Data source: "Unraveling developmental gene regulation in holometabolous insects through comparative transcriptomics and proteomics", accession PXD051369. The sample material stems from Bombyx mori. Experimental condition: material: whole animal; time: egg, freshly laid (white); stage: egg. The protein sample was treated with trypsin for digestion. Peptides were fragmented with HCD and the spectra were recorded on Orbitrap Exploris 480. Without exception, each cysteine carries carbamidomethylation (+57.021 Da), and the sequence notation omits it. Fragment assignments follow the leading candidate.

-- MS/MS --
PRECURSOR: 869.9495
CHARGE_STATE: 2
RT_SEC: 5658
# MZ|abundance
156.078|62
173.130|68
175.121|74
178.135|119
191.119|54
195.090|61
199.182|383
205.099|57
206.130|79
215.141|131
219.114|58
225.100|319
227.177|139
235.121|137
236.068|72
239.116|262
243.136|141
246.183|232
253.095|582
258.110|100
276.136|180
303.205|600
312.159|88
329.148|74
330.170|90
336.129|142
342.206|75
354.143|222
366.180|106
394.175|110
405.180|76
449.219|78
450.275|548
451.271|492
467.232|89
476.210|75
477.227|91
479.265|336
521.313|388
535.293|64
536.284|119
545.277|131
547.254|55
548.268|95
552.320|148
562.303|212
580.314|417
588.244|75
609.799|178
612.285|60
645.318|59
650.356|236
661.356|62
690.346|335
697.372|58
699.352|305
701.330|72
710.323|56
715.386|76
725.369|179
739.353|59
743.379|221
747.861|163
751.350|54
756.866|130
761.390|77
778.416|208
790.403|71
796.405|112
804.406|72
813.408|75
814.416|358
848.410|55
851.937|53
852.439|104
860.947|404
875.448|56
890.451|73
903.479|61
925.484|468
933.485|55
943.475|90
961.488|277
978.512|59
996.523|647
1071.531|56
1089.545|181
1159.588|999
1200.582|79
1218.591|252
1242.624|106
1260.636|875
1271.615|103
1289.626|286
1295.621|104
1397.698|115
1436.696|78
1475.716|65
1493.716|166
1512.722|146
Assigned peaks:
y(2) +VK	246.183
y(3) +G	303.205
y(4) +F	450.275
y(5) +A	521.313
y(6) +E	650.356
y(7) +Q	778.416
y(8) +F	925.484
y(9) +A	996.523
y(10) +Y	1159.588
y(11) +T	1260.636
y(12) +H	1397.698
y(12) 2+	699.352
y(13) +D	1512.722
y(13) 2+	756.866
y(14) 2+ +L	813.408
b(2) +LL	227.177
b(3) +D	342.206
b(4) +H	479.265
b(5) +T	580.314
b(6) +Y	743.379
b(7) +A	814.416
b(8) +F	961.488
b(9) +Q	1089.545
b(9) 2+	545.277
b(10) +E	1218.591
b(10) 2+	609.799
b(11) +A	1289.626
b(11) 2+	645.318
b(12) +F	1436.696
b(13) +G	1493.716
y(7)-NH3	761.390
y(9)-H2O	978.512
y(11)-H2O	1242.624
y(12)-H2O 2+	690.346
y(13)-H2O 2+	747.861
y(14)-H2O 2+	804.406
b(5)-H2O	562.303
b(6)-H2O	725.369
b(7)-H2O	796.405
b(8)-H2O	943.475
b(9)-H2O	1071.531
b(10)-H2O	1200.582
b(11)-H2O	1271.615
b(13)-H2O	1475.716
a(2)	199.182
a(4)	451.271
a(5)	552.320
a(6)	715.386
a(8)	933.485
prec-H2O 2+	860.947
internal AF-CO	191.119
internal FG	205.099
internal AF	219.114
internal DH-CO	225.100
internal HT	239.116
internal DH	253.095
internal QE	258.110
internal FQ	276.136
internal QEA	329.148
internal DHT	354.143
internal LDH	366.180
internal FQE	405.180
internal LDHT	467.232
Proposed sequence: LLDHTYAFQEAFGVK, probability 99%
Formula: C82H119N19O23 | Calculated mass: 1737.8726 Da | Precursor error: +6.8 ppm | Share of listed intensity explained: 83% | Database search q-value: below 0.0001 | Source protein: Serpin-32 (C0J8I1) | Organism: Bombyx mori | Order taken from the database: V14-K15